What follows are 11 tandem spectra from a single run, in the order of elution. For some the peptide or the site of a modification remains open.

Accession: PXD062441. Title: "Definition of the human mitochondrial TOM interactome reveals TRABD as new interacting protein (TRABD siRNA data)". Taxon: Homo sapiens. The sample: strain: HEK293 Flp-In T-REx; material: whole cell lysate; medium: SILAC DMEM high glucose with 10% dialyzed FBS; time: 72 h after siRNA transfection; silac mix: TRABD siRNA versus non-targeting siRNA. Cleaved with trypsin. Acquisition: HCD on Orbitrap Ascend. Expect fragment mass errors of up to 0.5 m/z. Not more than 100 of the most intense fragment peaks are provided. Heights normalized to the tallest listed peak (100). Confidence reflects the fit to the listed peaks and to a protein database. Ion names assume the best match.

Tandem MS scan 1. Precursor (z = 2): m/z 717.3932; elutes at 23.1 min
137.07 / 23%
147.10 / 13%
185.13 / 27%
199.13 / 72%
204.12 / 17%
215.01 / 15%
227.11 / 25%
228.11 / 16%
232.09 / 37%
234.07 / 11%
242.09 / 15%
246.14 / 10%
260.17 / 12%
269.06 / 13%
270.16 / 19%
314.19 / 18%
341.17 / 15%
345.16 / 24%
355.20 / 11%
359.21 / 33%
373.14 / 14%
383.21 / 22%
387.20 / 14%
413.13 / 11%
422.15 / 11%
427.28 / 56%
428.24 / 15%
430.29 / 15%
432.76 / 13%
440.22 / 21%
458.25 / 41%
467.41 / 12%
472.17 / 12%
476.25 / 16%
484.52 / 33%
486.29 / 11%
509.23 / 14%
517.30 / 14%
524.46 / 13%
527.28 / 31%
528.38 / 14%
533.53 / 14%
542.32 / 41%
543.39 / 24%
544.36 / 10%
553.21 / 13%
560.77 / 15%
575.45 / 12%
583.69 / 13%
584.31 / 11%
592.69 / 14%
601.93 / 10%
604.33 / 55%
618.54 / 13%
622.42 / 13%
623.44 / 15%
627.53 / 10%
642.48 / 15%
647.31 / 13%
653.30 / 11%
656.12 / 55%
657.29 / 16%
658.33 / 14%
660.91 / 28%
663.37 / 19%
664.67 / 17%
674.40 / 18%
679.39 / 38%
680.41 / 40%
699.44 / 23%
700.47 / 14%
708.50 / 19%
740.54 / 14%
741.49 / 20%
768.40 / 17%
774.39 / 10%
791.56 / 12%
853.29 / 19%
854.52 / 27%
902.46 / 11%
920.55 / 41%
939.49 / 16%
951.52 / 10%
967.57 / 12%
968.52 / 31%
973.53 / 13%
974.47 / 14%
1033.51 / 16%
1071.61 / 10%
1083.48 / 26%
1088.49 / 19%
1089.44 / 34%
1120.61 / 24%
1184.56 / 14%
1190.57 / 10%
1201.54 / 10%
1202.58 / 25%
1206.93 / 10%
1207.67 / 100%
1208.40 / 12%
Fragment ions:
y2 +NK(+8.01): 269.06
y4 +EE: 527.28
y5 +K(+8.01): 663.37
y6 +Q: 791.56
y7 +E: 920.55
y8 +I: 1033.51
y8^2: 517.30
y9 +S: 1120.61
y9^2: 560.77
y10 +S: 1207.67
y10^2: 604.33
y11^2 +I: 660.91
b2 +II: 227.11
b3 +S: 314.19
y4-H2O: 509.23
y6-NH3: 774.39
y7-H2O: 902.46
y10-NH3: 1190.57
b4-H2O: 383.21
a2: 199.13
precursor-H2O^2: 708.50
y4 isotope: 528.38
Possible identities:
  IISSIEQK(+8.01)EENK(+8.01) (prob. 0.99)
Intensity explained: 29%
Bonds covered: 9 of 11
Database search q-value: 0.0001

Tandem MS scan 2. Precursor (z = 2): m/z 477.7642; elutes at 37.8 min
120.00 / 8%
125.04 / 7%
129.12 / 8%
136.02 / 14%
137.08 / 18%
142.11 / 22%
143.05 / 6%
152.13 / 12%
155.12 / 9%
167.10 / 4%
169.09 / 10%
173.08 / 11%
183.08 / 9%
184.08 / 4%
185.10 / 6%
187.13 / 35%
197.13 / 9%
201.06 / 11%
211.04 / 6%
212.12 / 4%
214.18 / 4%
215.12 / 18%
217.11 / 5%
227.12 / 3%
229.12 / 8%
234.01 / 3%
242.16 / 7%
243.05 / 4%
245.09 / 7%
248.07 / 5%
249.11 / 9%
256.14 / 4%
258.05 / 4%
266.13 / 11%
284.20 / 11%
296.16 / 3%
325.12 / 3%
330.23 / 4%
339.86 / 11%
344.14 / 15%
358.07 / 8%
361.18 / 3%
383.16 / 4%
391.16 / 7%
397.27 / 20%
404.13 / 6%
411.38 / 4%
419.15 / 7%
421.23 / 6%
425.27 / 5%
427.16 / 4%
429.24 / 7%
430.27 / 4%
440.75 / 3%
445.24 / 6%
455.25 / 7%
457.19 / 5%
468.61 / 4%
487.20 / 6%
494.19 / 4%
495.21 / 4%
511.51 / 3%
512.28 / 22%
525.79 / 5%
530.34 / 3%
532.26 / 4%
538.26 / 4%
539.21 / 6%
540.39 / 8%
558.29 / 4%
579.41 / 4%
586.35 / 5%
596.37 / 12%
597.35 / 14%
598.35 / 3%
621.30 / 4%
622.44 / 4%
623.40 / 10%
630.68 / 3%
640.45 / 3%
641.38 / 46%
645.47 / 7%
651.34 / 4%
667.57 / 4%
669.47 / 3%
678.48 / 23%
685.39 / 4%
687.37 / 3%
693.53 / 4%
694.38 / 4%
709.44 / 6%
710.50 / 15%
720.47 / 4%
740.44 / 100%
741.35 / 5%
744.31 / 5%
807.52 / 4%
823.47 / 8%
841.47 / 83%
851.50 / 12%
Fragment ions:
y1 +K(+8.01): 155.12
y2 +E: 284.20
y3 +L: 397.27
y4 +D: 512.28
y5 +E: 641.38
y6 +V: 740.44
y7 +T: 841.47
b2 +LT: 215.12
b5 +VED: 558.29
y1-H2O: 137.08
y2-H2O: 266.13
y7-H2O: 823.47
b2-H2O: 197.13
b3-H2O: 296.16
b4-H2O: 425.27
a2: 187.13
y6 isotope: 741.35
Possible identities:
  LTVEDLEK(+8.01) (prob. 0.99)
Intensity explained: 43%
Bonds covered: 7 of 7
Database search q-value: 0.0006

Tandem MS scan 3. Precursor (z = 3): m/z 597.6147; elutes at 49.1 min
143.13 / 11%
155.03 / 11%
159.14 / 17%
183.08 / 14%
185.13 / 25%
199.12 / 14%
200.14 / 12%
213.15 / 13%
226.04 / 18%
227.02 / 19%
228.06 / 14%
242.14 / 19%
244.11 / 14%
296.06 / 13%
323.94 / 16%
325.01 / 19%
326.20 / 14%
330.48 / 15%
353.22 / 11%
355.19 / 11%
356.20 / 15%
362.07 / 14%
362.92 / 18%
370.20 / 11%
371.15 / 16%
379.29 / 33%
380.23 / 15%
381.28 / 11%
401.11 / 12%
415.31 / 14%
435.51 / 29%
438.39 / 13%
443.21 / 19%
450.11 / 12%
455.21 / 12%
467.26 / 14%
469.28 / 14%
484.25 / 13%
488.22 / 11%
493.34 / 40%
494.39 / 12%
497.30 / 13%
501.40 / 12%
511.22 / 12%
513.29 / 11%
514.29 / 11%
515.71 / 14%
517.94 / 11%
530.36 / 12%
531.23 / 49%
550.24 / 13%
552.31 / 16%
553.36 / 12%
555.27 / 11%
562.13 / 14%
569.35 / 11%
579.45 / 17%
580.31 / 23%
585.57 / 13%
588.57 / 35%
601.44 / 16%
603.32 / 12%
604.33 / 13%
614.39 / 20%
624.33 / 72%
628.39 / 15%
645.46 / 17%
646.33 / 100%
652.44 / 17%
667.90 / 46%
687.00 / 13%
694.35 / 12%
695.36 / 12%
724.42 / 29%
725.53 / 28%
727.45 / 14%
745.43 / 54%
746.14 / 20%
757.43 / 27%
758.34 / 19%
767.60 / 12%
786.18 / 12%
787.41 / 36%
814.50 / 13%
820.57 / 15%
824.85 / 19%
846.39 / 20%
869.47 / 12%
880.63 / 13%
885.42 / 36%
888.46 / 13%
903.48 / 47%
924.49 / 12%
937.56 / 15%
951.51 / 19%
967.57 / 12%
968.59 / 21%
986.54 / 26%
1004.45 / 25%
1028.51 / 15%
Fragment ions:
y1 +R(+10.01): 185.13
y2 +W: 371.15
y3 +C(+57.02): 531.23
y4 +D: 646.33
y5 +V: 745.43
y6 +T: 846.39
y7 +G: 903.48
y8 +T: 1004.45
b5: 493.34
b6 +M: 624.33
b7 +Y: 787.41
b8 +T: 888.46
y2-H2O: 353.22
imm W: 159.14
b5 isotope: 494.39
Possible identities:
  K(+8.01)GADIMYTGTVDC(+57.02)WR(+10.01) (prob. 0.99)
Intensity explained: 28%
Bonds covered: 10 of 14
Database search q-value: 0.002

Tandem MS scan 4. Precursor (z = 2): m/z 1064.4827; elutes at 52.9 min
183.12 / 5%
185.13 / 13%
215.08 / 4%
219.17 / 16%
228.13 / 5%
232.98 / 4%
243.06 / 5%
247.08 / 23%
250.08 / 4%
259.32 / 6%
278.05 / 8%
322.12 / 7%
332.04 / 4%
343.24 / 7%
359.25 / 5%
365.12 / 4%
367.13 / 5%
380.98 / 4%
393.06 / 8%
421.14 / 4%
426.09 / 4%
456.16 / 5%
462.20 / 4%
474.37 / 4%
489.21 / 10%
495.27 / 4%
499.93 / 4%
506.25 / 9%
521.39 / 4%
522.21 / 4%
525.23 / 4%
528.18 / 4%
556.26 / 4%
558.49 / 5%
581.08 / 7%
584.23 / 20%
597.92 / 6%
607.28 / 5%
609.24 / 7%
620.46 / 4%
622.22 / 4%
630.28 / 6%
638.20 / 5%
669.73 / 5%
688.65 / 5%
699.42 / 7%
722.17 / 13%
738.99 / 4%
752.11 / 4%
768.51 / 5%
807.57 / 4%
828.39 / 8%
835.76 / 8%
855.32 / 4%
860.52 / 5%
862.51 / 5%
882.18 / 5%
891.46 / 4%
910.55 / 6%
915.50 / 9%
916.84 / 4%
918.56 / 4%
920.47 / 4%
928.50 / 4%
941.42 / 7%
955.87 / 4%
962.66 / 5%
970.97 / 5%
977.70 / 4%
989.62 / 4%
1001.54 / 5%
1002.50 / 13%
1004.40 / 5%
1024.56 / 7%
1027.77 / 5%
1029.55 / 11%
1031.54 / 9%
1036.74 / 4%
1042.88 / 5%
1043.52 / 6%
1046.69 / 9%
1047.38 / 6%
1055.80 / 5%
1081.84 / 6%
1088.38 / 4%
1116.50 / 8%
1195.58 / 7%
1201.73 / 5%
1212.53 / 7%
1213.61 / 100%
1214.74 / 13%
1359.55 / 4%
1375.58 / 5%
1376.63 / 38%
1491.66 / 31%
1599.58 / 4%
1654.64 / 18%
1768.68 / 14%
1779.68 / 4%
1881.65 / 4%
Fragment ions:
y1 +R(+10.01): 185.13
y2 +H: 322.12
y3 +V: 421.14
y4 +Y: 584.23
y5 +D: 699.42
y6 +E: 828.39
y8 +SS: 1002.50
y9 +N: 1116.50
y11 +YP: 1376.63
y12 +D: 1491.66
y13 +Y: 1654.64
y14 +N: 1768.68
b2 +FV: 247.08
b4 +IN: 474.37
y11-NH3: 1359.55
b4-H2O: 456.16
b5-NH3: 620.46
a2: 219.17
a5: 609.24
y7 or b7: 915.50
y10 or b10: 1213.61
Possible identities:
  FVINYDYPNSSEDYVHR(+10.01) (prob. 0.99)
Intensity explained: 45%
Bonds covered: 13 of 16
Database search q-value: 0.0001

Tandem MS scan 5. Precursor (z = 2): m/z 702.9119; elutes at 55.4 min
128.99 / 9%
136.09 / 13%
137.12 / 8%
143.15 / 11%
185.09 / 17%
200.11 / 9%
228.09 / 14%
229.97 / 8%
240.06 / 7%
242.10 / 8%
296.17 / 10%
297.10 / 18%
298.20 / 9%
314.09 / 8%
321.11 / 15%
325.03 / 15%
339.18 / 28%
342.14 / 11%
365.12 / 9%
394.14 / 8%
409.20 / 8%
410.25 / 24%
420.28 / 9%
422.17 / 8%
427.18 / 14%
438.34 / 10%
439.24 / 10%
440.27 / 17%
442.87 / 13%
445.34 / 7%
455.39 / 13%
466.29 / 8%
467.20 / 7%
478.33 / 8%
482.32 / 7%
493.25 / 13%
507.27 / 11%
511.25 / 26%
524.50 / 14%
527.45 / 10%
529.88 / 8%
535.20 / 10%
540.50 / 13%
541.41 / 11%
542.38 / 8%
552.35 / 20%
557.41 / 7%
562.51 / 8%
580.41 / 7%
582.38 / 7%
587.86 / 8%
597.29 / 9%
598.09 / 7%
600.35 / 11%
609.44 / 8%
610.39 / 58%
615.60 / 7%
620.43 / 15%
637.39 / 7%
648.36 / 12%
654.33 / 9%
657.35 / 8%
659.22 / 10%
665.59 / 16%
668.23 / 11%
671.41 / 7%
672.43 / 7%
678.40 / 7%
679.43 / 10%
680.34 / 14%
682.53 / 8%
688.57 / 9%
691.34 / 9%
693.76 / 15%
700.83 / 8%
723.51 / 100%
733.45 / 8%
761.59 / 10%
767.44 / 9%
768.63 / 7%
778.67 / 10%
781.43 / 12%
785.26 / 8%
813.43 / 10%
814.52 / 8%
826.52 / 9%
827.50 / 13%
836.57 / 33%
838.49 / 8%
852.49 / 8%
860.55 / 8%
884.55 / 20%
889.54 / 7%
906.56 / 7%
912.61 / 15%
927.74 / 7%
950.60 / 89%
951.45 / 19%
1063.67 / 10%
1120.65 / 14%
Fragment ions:
y1 +R(+10.01): 185.09
y2 +G: 242.10
y3 +P: 339.18
y4 +T: 440.27
y5 +A: 511.25
y6 +V: 610.39
y7 +I: 723.51
y8 +I: 836.57
y9 +N: 950.60
y10 +I: 1063.67
y11 +G: 1120.65
b4: 342.14
b5 +I: 455.39
b7 +NI: 682.53
y13-H2O^2: 637.39
b5-NH3: 438.34
b6-NH3: 552.35
a2: 143.15
y9 isotope: 951.45
Possible identities:
  LGNGINIIVATPGR(+10.01) (prob. 0.99)
Intensity explained: 38%
Bonds covered: 11 of 13
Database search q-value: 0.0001

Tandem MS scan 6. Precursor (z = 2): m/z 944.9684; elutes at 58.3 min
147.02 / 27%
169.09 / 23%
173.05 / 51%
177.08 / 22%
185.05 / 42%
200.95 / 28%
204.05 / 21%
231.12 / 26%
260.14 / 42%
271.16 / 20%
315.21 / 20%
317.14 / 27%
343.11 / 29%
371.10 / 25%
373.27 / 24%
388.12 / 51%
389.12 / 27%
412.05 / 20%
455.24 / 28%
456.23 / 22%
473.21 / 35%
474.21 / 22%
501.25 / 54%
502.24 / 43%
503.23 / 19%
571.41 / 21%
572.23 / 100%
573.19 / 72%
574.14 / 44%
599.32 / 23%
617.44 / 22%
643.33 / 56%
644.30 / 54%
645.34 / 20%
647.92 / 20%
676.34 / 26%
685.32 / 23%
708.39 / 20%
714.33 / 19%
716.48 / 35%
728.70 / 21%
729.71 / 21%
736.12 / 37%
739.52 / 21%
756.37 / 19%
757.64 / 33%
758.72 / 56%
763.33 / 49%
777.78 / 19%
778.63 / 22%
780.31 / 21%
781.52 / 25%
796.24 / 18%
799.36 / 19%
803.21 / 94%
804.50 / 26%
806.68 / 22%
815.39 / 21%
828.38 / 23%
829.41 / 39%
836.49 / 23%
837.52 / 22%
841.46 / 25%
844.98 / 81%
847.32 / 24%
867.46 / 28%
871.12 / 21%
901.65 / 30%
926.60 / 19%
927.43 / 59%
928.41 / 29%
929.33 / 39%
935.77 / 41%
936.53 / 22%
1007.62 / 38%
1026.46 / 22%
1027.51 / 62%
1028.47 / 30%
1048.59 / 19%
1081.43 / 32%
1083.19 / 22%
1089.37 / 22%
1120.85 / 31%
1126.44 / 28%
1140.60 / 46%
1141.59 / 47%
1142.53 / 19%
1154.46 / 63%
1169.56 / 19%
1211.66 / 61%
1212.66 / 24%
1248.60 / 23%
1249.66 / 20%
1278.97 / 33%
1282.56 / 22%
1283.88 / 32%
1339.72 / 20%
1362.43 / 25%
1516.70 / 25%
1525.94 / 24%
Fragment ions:
y1 +K: 147.02
y2 +L: 260.14
y3 +I: 373.27
y6 +ENF: 763.33
y8 +ED: 1007.62
y9 +F: 1154.46
y10 +K(+57.02): 1339.72
y13^2 +YGE: 844.98
y14^2 +I: 901.65
b2 +SI: 200.95
b9: 1126.44
b12 +ENF: 1516.70
b12^2: 758.72
a2: 173.05
precursor-H2O^2: 935.77
Possible identities:
  SIYGEK(+57.02)FEDENFILK (prob. 0.30)
  SIYGEKFED(+57.02)ENFILK (prob. 0.15)
  SIYGE(+57.02)KFEDENFILK (prob. 0.15)
  SIYGEKFEDE(+57.02)NFILK (prob. 0.10)
The site of the modification is ambiguous.

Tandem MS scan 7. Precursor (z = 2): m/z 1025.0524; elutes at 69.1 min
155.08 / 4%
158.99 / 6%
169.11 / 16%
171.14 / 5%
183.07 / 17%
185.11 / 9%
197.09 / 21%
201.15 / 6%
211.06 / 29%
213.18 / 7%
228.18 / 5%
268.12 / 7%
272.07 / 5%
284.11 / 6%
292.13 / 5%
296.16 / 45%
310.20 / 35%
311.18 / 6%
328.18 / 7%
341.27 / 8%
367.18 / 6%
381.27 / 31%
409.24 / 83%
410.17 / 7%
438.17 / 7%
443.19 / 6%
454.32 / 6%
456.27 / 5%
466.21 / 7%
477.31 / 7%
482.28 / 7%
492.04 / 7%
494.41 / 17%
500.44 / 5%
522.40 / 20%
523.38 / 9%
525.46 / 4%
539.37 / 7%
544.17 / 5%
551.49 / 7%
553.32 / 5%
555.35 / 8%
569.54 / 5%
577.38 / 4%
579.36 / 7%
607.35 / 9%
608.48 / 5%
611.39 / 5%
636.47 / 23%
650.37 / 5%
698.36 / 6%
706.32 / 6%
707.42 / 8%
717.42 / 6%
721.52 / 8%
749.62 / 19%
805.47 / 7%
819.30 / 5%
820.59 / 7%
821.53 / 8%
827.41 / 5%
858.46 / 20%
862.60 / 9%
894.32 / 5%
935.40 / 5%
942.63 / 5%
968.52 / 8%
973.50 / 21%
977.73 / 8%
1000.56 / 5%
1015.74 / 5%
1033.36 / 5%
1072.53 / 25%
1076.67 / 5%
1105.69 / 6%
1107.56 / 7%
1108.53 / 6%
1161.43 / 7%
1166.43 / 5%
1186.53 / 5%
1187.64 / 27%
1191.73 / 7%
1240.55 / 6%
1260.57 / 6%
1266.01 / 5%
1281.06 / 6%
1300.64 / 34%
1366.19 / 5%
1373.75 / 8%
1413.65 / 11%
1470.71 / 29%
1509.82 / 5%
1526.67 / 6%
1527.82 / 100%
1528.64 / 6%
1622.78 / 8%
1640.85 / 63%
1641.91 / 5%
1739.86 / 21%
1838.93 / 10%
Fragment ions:
y1 +K(+8.01): 155.08
y2 +I: 268.12
y3 +V: 367.18
y4 +D: 482.28
y5 +E: 611.39
y6 +S: 698.36
y7 +C(+57.02): 858.46
y8 +D: 973.50
y9 +V: 1072.53
y10 +D: 1187.64
y11 +L: 1300.64
y12 +L: 1413.65
y12^2: 707.42
y13 +G: 1470.71
y14 +G: 1527.82
y15 +I: 1640.85
y16 +V: 1739.86
y17 +V: 1838.93
y18^2 +P: 968.52
b2 +LP: 211.06
b3 +V: 310.20
b4 +V: 409.24
b5 +I: 522.40
b6 +G: 579.36
b7 +G: 636.47
b8 +L: 749.62
b9 +L: 862.60
b10 +D: 977.73
b11 +V: 1076.67
b12 +D: 1191.73
y14-H2O: 1509.82
y15-H2O: 1622.78
b3-H2O: 292.13
a2: 183.07
a4: 381.27
a5: 494.41
a6: 551.49
a8: 721.52
b4 isotope: 410.17
b5 isotope: 523.38
y14 isotope: 1528.64
y15 isotope: 1641.91
Possible identities:
  LPVVIGGLLDVDC(+57.02)SEDVIK(+8.01) (prob. 0.99)
Intensity explained: 66%
Bonds covered: 18 of 18
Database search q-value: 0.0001

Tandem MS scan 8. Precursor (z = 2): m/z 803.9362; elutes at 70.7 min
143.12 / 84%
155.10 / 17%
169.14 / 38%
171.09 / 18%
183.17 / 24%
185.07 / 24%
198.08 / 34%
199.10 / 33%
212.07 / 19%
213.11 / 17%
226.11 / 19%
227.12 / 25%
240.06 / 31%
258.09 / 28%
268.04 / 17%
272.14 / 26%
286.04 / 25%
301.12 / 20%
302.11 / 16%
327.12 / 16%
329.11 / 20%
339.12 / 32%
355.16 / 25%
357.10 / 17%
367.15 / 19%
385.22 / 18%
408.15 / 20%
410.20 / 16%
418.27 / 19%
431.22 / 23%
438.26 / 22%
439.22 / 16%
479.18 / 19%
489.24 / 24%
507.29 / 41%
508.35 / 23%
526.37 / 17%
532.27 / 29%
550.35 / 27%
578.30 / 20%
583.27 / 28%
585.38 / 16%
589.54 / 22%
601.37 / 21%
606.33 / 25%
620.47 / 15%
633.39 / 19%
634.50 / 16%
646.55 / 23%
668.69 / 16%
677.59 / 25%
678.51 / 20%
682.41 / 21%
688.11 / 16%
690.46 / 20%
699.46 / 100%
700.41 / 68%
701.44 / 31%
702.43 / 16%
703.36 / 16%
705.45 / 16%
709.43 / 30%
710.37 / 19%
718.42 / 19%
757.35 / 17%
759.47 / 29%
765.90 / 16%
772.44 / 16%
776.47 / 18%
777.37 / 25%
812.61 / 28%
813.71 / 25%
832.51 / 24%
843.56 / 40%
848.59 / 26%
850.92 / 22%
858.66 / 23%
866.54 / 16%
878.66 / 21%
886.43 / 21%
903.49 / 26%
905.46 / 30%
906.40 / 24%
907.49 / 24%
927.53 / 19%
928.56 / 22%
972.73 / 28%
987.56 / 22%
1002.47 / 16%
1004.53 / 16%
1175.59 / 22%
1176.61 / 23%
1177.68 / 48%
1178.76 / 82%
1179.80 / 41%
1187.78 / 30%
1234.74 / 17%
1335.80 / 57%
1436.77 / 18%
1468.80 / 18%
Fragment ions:
y4: 418.27
y6 +VE: 646.55
y7 +I: 759.47
y8 +V: 858.66
y9 +N: 972.73
y11 +DF: 1234.74
y12 +T: 1335.80
y12^2: 668.69
y13 +T: 1436.77
b1 +(+57.02)-L: 171.09
b2 +T: 272.14
b7: 848.59
b3-H2O: 355.16
a1: 143.12
Possible identities:
  (+57.02)-LTTDFNVIVEALSK (prob. 0.40)

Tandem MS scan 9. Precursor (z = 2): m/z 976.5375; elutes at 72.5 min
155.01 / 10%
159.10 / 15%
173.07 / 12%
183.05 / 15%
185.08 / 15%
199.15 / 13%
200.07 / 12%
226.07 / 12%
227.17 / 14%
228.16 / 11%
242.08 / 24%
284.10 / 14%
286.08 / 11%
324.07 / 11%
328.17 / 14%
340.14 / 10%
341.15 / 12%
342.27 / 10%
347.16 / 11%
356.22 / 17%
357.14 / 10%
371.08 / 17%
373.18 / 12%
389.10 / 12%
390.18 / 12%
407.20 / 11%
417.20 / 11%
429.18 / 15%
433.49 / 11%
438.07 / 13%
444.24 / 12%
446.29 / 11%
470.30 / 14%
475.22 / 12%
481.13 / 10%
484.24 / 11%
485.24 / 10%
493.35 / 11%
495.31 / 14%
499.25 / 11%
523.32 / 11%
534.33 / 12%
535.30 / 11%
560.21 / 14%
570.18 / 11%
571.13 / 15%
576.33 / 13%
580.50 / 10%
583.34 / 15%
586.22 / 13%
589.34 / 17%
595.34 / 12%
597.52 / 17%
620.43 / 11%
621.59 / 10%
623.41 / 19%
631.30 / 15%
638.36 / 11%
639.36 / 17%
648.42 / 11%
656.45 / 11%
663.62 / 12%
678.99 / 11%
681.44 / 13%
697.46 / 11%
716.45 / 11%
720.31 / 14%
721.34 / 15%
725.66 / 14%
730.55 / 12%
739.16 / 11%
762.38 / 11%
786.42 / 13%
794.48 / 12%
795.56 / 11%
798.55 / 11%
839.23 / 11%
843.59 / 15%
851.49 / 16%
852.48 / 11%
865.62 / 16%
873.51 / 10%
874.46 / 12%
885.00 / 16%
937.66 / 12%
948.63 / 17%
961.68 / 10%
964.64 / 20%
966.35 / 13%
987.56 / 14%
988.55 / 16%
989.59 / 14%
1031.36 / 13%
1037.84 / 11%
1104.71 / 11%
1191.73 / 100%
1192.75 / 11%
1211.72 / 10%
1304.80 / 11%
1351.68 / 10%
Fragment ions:
y1 +K(+8.01): 155.01
y2 +W: 341.15
y6: 697.46
y11: 1191.73
y12 +I: 1304.80
b2 +LQ: 242.08
b3 +E: 371.08
b4 +Y: 534.33
b5 +N: 648.42
y4-H2O: 493.35
b5-NH3: 631.30
imm W: 159.10
y11 isotope: 1192.75
Possible identities:
  LQEYNIPGVIQSVIGWK(+8.01) (prob. 0.80)

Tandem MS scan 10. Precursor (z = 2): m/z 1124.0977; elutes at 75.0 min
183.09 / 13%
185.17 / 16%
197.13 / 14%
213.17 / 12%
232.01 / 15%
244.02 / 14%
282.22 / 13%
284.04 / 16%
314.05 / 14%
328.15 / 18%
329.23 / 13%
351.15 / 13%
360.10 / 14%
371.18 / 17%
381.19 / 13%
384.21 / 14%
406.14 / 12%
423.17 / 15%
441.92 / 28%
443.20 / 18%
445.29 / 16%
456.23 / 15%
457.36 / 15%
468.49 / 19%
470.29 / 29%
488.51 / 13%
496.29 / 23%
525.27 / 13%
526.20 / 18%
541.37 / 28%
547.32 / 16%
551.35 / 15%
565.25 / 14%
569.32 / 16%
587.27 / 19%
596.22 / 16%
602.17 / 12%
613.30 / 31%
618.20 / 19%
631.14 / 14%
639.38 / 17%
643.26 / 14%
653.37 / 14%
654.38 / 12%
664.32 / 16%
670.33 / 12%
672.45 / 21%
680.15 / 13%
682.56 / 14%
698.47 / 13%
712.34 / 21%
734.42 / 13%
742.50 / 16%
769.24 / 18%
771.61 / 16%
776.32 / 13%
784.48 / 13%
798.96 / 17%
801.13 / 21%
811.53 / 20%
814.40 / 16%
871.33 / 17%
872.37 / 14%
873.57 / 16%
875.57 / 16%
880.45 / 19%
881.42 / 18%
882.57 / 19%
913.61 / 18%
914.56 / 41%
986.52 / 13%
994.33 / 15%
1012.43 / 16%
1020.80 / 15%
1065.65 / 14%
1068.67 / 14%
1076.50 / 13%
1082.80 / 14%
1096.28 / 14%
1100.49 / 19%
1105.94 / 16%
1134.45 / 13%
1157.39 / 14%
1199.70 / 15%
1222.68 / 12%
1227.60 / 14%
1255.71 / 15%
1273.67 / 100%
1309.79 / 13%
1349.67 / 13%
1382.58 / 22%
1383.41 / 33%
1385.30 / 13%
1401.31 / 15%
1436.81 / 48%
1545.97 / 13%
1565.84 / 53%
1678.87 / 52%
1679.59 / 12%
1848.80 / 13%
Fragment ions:
y1 +R(+10.01): 185.17
y3 +IF: 445.29
y5 +NI: 672.45
y7 +LE: 914.56
y10 +PFD: 1273.67
y11 +Y: 1436.81
y12 +E: 1565.84
y13 +I: 1678.87
b2 +VP: 197.13
b5 +TTG: 456.23
b6 +I: 569.32
b7 +I: 682.56
b8 +E: 811.53
y6-NH3: 784.48
y10-H2O: 1255.71
b4-H2O: 381.19
b6-H2O: 551.35
a4: 371.18
a6 or y4-NH3: 541.37
Possible identities:
  VPTTGIIEYPFDLENIIFR(+10.01) (prob. 0.99)
Intensity explained: 29%
Bonds covered: 10 of 18
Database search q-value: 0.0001

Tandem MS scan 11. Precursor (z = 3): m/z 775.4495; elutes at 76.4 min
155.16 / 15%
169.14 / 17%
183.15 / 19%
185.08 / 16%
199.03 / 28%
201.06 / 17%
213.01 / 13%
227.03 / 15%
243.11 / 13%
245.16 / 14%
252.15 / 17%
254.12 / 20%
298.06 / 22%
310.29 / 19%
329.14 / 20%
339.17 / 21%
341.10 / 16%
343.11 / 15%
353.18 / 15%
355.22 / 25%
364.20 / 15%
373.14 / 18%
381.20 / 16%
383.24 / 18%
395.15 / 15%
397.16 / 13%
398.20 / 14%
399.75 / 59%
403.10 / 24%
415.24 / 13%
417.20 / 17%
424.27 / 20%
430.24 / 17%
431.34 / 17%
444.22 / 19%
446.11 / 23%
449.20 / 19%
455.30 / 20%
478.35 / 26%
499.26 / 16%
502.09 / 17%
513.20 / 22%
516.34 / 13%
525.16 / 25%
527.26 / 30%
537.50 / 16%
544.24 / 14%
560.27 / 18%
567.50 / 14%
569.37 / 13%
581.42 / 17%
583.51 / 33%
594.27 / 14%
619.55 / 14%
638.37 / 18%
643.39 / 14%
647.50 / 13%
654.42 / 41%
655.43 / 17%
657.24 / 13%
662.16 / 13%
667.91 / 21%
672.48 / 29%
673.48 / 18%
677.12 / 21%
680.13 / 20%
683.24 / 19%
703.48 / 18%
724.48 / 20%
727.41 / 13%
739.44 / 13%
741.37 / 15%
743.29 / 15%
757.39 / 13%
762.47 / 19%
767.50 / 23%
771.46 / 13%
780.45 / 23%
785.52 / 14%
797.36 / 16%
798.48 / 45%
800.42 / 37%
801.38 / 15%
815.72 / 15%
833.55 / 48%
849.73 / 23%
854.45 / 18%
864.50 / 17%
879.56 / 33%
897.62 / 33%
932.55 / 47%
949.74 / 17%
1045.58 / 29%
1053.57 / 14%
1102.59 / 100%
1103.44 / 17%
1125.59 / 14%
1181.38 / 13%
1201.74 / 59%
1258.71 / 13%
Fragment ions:
y1 +K(+8.01): 155.16
y3 +LY: 431.34
y4 +E: 560.27
y5 +L: 673.48
y6 +C(+57.02): 833.55
y7 +V: 932.55
y8 +L: 1045.58
y9 +G: 1102.59
y10 +V: 1201.74
y9 isotope: 1103.44
Possible identities:
  IIPAIATTTAAVVGLVC(+57.02)LELYK(+8.01) (prob. 0.99)
Intensity explained: 18%
Bonds covered: 9 of 21
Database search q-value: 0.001